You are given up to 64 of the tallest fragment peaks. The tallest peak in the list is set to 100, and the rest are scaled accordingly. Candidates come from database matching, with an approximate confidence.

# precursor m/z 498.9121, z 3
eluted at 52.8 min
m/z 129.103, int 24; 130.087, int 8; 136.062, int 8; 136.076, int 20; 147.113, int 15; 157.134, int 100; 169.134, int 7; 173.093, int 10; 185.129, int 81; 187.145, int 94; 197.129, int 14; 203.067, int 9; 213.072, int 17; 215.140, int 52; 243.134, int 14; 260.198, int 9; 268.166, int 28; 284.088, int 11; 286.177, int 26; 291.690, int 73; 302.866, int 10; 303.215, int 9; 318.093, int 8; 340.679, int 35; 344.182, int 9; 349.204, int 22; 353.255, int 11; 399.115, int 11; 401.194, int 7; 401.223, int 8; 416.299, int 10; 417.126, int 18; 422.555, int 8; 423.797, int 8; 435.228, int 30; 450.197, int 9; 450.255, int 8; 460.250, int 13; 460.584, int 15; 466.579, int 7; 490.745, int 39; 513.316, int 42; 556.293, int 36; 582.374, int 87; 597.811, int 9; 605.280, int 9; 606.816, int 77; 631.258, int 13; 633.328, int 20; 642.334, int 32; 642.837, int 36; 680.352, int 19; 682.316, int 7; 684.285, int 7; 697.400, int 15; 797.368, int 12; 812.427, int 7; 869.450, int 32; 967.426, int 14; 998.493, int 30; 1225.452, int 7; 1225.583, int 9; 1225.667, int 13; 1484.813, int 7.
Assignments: 147.113: y1; 303.215: y2; 416.299: y3; 680.352: y5; 340.679: y5(2+); 967.426: y8; 605.280: y10(2+); 185.129: b2; 286.177: b3; 129.103: y1-18; 130.087: y1-17; 582.374: y5-98; 291.690: y5-98(2+); 697.400: y6-98; 349.204: y6-98(2+); 812.427: y7-98; 869.450: y8-98; 435.228: y8-98(2+); 998.493: y9-98; 556.293: y10-98(2+); 606.816: y11-98(2+); 642.334: y12-98(2+); 682.316: y12-18(2+); 268.166: b3-18; 797.368: b8-18; 157.134: a2; 173.093: internal-AT; 187.145: internal-TL-28; 197.129: internal-TL-18; 215.140: internal-TL; 243.134: internal-LE; 344.182: internal-TLE; 417.126: internal-EGDD; 642.837: y12-98(2+) M+1
Likeliest peptide: LATLEGDDPS(ph)LRK - 0.99
Calculated monoisotopic mass: 1493.7127 Da
Error: +1.2 ppm
Protein: PH and SEC7 domain-containing protein 2 (PSD2, Q9BQI7)
Residues: 733-745
Organism: Homo sapiens
Observed mass: 1493.714 Da
Residues whose order the peaks leave open: L1-A2, L4-E5, G6-D8, P9-S10

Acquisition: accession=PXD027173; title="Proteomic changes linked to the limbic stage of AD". Sample origin: Homo sapiens. The sample: material: brain tissue, entorhinal cortex; clinical group: Alzheimer's disease (Braak stage III-IV); extract: Fe(III)-IMAC phosphopeptide enrichment. Digestion was done with trypsin. Instrument used: Q Exactive HF. Fragmentation used: HCD.